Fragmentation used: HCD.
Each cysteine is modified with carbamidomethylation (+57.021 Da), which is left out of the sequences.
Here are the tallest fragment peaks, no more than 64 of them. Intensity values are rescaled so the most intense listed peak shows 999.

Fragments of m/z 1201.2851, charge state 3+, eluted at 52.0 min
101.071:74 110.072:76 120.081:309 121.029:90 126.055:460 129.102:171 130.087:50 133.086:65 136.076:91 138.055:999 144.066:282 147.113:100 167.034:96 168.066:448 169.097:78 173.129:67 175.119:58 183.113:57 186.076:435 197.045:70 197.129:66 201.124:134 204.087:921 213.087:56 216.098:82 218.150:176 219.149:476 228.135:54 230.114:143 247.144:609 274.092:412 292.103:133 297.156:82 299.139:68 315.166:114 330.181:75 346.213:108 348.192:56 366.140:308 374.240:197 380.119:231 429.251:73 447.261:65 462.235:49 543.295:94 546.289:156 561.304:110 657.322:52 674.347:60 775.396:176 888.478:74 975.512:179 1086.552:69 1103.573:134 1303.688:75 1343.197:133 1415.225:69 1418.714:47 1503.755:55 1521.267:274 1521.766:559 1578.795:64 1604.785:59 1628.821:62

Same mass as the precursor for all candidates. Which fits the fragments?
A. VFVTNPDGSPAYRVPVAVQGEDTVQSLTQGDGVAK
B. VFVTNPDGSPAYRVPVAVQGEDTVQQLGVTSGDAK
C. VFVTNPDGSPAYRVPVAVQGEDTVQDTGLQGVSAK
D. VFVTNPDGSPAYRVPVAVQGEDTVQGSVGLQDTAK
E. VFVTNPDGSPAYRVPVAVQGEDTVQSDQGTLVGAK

Selected: A, VFVTNPDGSPAYRVPVAVQGEDTVQSLTQGDGVAK. Ion types: b and y; matched: 21 for A, 16 for B, 16 for C, 16 for D and 18 for E.

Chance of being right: 0.99
Ions assigned: imm. Q 101.071, imm. F 120.081, y1-H2O 129.102, y1-NH3 130.087, imm. Y 136.076, y1 147.113, y2-NH3 201.124, y2 218.150, a2 219.149, int GVA 228.135, b2 247.144, int VTN-H2O 297.156, int VTN 315.166, int FVT-H2O 330.181, b3 346.213, int FVT 348.192, y4 374.240, b4-H2O 429.251, b4 447.261, int FVTN 462.235, b5-H2O 543.295, y6 546.289, b5 561.304, y7-NH3 657.322, y7 674.347, y8 775.396, y9 888.478, y10 975.512, y11-NH3 1086.552, y11 1103.573, y13 1303.688, y26²⁺ 1343.197, y28²⁺ 1415.225, y14 1418.714, b14 1503.755, y30²⁺ 1521.267, y30²⁺ iso1 1521.766, y16 1604.785, y32²⁺ 1628.821